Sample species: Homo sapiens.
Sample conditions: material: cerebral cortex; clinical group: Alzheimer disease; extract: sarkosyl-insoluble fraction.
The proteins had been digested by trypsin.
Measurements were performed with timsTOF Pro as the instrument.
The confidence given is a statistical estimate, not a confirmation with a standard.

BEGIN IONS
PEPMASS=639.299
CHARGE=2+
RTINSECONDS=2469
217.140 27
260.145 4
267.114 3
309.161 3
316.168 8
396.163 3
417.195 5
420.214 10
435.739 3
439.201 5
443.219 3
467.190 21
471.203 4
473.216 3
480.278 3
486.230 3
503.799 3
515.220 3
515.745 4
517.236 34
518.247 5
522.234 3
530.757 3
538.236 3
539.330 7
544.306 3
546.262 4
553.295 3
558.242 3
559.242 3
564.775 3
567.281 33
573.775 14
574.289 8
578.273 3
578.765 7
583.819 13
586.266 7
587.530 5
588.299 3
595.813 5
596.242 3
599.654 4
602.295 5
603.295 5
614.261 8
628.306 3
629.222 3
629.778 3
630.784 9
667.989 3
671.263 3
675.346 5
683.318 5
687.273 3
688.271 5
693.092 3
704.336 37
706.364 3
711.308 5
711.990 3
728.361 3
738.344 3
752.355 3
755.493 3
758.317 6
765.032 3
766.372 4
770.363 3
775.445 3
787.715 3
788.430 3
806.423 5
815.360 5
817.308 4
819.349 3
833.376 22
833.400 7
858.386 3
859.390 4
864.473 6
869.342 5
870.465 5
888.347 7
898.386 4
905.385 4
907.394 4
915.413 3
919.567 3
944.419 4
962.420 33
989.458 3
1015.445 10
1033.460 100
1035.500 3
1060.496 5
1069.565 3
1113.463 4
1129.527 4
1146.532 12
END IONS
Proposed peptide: MIAEEHFGSEK
How sure: 99%
Modifications: none
Chemical formula: C55H84N14O19S
Calculated mass: 1276.5758 Da
Matched intensity: 58%
Source protein: Spectrin beta chain, non-erythrocytic 1 (SPTBN1, Q01082)
Position in protein: 704-714
Taxon: Homo sapiens
Peaks accounted for:
* 217.140 = a2
* 316.168 = b3
* 417.195 = y7²⁺
* 420.214 = y4
* 467.190 = AEEH internal
* 471.203 = EHFG internal
* 517.236 = y9²⁺
* 564.775 = y10-H2O²⁺
* 567.281 = y5
* 573.775 = y10²⁺
* 630.784 = precursor-NH3²⁺
* 683.318 = a6
* 704.336 = y6
* 711.308 = b6
* 815.360 = y7-H2O
* 833.376 = y7
* 858.386 = b7
* 915.413 = b8
* 944.419 = y8-H2O
* 962.420 = y8
* 1015.445 = y9-H2O
* 1033.460 = y9
* 1113.463 = b10-H2O
* 1129.527 = y10-NH3
* 1146.532 = y10